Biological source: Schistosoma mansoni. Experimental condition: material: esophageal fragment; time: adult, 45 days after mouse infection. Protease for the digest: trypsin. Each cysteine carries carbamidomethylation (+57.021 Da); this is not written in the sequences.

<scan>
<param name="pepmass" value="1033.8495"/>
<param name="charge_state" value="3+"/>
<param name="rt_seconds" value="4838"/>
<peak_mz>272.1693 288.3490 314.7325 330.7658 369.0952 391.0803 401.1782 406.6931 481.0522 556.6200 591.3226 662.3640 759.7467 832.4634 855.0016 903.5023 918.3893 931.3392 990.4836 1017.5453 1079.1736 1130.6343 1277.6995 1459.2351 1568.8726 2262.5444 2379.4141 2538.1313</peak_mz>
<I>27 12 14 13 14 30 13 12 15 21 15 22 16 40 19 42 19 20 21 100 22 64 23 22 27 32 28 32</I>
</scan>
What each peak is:
y2: 272.1693
y5: 591.3226
y6: 662.3640
y8: 832.4634
y9: 903.5023
y10: 1017.5453
y11: 1130.6343
y12: 1277.6995
Best candidate: ANTM(+15.99)TAPFKQMENIQTFLNAAVAYGVPR (0.60); else ANTMTAPFKQM(+15.99)ENIQTFLNAAVAYGVPR (0.30)
The fragments leave the site open.
Observed mass: 3098.527 Da